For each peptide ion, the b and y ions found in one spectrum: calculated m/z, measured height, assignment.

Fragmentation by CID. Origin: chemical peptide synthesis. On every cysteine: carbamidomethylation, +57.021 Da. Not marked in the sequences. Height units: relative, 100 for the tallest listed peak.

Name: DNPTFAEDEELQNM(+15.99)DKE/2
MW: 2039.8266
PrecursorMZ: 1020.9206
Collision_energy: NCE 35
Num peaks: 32
327.1299 1 b3
391.1823 2 y3
428.1776 2 b4
538.2177 3 y4
575.2460 2 b5
576.2479 1 y9(2+)
646.2831 5 b6
652.2607 24 y5
698.2827 1 y11(2+)
775.3257 6 b7
780.3193 14 y6
807.3354 1 y13(2+)
857.8593 1 y14(2+)
890.3527 3 b8
893.4033 17 y7
906.3856 100 y15(2+)
947.3940 3 b16(2+)
963.4071 7 y16(2+)
1022.4459 1 y8
1148.4379 10 b10
1151.4885 7 y9
1261.5219 13 b11
1266.5154 16 y10
1389.5804 13 b12
1395.5580 15 y11
1466.5951 27 y12
1503.6234 3 b13
1613.6636 8 y13
1650.6588 3 b14
1714.7112 1 y14
1765.6858 2 b15
1811.7640 1 y15

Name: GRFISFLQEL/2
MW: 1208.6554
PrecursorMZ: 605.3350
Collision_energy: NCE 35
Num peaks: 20
214.1299 1 b2
261.1445 16 y2
281.1608 1 b5(2+)
361.1983 3 b3
389.2031 20 y3
411.2371 4 b7(2+)
474.2823 52 b4
475.2664 20 b8(2+)
502.2871 22 y4
539.7877 100 b9(2+)
561.3143 25 b5
576.8242 11 y9(2+)
649.3555 14 y5
708.3828 26 b6
736.3876 24 y6
821.4669 45 b7
849.4716 2 y7
949.5254 79 b8
996.5400 5 y8
1078.5680 7 b9

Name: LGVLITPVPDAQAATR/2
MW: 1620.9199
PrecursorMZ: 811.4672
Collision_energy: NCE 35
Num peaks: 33
270.1812 3 b3
276.1666 1 y2
347.2037 1 y3
383.2653 8 b4
415.2118 1 y8(2+)
418.2408 1 y4
464.7460 1 y9(2+)
496.3493 11 b5
513.2723 1 y10(2+)
546.2994 1 y5
563.7962 4 y11(2+)
597.3970 17 b6
617.3365 2 y6
620.3383 1 y12(2+)
676.8802 3 y13(2+)
694.4498 1 b7
726.4145 1 y14(2+)
732.3635 1 y7
754.9252 1 y15(2+)
793.5182 10 b8
829.4163 19 y8
890.5710 1 b9
928.4847 2 y9
1005.5979 1 b10
1025.5375 100 y10
1076.6350 1 b11
1126.5851 61 y11
1204.6936 1 b12
1239.6692 11 y12
1275.7307 1 b13
1346.7678 1 b14
1352.7533 1 y13
1447.8156 1 b15

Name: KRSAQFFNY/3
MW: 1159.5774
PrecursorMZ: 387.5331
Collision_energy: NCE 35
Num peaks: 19
143.1053 1 b2(2+)
182.0812 9 y1
222.1399 1 b4(2+)
285.2033 1 b2
286.1692 2 b5(2+)
296.1241 1 y2
359.7034 7 b6(2+)
372.2354 4 b3
433.2376 18 b7(2+)
443.1925 1 y3
443.2725 1 b4
490.2591 100 b8(2+)
571.3311 1 b5
590.2609 1 y4
718.3195 1 y5
718.3995 1 b6
789.3566 1 y6
865.4679 1 b7
876.3887 1 y7

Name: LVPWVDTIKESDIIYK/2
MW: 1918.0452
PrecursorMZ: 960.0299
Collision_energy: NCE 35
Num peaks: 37
310.1761 1 y2
310.2125 1 b3
423.2602 1 y3
496.2918 1 b4
498.2740 2 y8(2+)
536.3442 3 y4
591.3319 1 b10(2+)
595.3602 1 b5
605.3399 1 y10(2+)
651.3712 1 y5
662.8534 1 y11(2+)
692.3614 1 b12(2+)
710.3872 1 b6
712.3876 2 y12(2+)
738.4033 1 y6
748.9034 1 b13(2+)
805.4272 1 y13(2+)
805.4454 1 b14(2+)
811.4349 1 b7
853.9536 100 y14(2+)
867.4458 3 y7
903.4879 3 y15(2+)
924.5189 2 b8
995.5408 4 y8
1052.6139 1 b9
1108.6249 1 y9
1181.6565 1 b10
1209.6725 2 y10
1268.6885 1 b11
1324.6995 4 y11
1383.7155 2 b12
1423.7679 2 y12
1496.7996 1 b13
1609.8472 2 y13
1609.8835 2 b14
1706.9000 1 y14
1772.9469 1 b15

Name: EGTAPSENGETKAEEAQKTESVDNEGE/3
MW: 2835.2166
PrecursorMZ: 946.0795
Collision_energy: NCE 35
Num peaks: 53
288.1190 1 b3
334.1245 1 y3
359.1561 4 b4
448.1674 3 y4
456.2089 1 b5
543.2409 1 b6
554.2437 1 y10(2+)
563.1943 13 y5
601.2702 1 b12(2+)
618.2729 1 y11(2+)
662.2628 3 y6
672.2835 1 b7
701.3101 1 b14(2+)
718.3128 1 y13(2+)
749.2948 10 y7
765.8314 1 b15(2+)
782.8341 1 y14(2+)
786.3264 1 b8
801.3499 2 b16(2+)
843.3479 2 b9
865.3792 5 b17(2+)
878.3374 21 y8
882.4001 7 y16(2+)
929.4267 7 b18(2+)
932.9240 2 y17(2+)
979.3851 6 y9
997.4453 1 y18(2+)
1025.9561 7 y19(2+)
1044.4718 16 b20(2+)
1073.4382 3 b11
1082.9774 8 y20(2+)
1087.9878 5 b21(2+)
1107.4800 4 y10
1137.5221 40 b22(2+)
1147.4988 3 y21(2+)
1195.0355 12 b23(2+)
1201.5331 1 b12
1235.5386 2 y11
1239.5411 100 y23(2+)
1252.0570 7 b24(2+)
1272.5702 1 b13
1275.0597 8 y24(2+)
1306.5757 2 y12
1316.5782 7 b25(2+)
1325.5835 1 y25(2+)
1345.0890 3 b26(2+)
1401.6128 1 b14
1435.6183 1 y13
1530.6554 1 b15
1564.6609 1 y14
1601.6925 1 b16
1635.6980 1 y15
1729.7511 1 b17

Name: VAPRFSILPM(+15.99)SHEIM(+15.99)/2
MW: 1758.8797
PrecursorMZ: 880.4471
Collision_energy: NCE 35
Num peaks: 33
279.1373 1 y2
386.2292 1 b7(2+)
408.1799 1 y3
424.2667 4 b4
442.7713 1 b8(2+)
491.2976 1 b9(2+)
495.2252 1 y8(2+)
545.2388 6 y4
571.3351 5 b5
595.2832 1 y10(2+)
608.3314 1 b11(2+)
632.2708 8 y5
658.3671 6 b6
676.8608 8 b12(2+)
741.3821 77 b13(2+)
771.4512 44 b7
779.3062 4 y6
795.3943 63 y13(2+)
797.9241 100 b14(2+)
830.9129 7 y14(2+)
884.5353 43 b8
981.5880 2 b9
989.4431 20 y8
1102.5271 3 y9
1128.6234 8 b10
1189.5592 5 y10
1215.6554 6 b11
1336.6276 2 y11
1352.7144 7 b12
1481.7570 5 b13
1492.7286 1 y12
1589.7815 1 y13
1594.8411 1 b14

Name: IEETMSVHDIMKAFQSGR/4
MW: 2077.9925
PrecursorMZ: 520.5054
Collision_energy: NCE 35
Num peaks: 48
160.0899 1 y3(2+)
175.1190 3 y1
224.1192 1 y4(2+)
232.1404 2 y2
243.1339 88 b2
265.1487 1 y7(3+)
319.1725 3 y3
346.5235 2 y9(3+)
372.1765 9 b3
384.8658 3 y10(3+)
397.2194 12 y7(2+)
430.5522 29 y11(3+)
447.2310 13 y4
462.7396 7 y8(2+)
463.5750 23 y12(3+)
464.2157 23 b8(2+)
472.2284 6 b12(3+)
473.2242 11 b4
492.5856 19 y13(3+)
495.9074 4 b13(3+)
536.2658 30 y14(3+)
569.9484 100 y15(3+)
576.7952 19 y10(2+)
587.6164 4 b15(3+)
594.2994 12 y5
616.6271 2 b16(3+)
635.6342 2 b17(3+)
645.3246 25 y11(2+)
665.3365 20 y6
691.2967 2 b6
694.8588 15 y12(2+)
707.8389 3 b12(2+)
738.3748 27 y13(2+)
790.3651 1 b7
793.4315 2 y7
803.8951 22 y14(2+)
854.4189 11 y15(2+)
880.9210 1 b15(2+)
918.9402 1 y16(2+)
924.4370 1 b16(2+)
924.4720 1 y8
927.4241 1 b8
952.9477 1 b17(2+)
983.4615 1 y17(2+)
1037.5560 1 y9
1042.4509 1 b9
1155.5350 1 b10
1286.5756 1 b11

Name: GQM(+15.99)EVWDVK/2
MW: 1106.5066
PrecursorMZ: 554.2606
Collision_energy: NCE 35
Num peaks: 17
186.0873 20 b2
246.1812 30 y2
323.6816 1 y5(2+)
333.1227 10 b3
361.2082 36 y3
388.2029 1 y6(2+)
461.7206 38 y7(2+)
462.1653 38 b4
525.7499 2 y8(2+)
547.2875 61 y4
561.2337 8 b5
646.3559 19 y5
747.3130 25 b6
775.3985 37 y6
862.3400 29 b7
922.4339 100 y7
961.4084 28 b8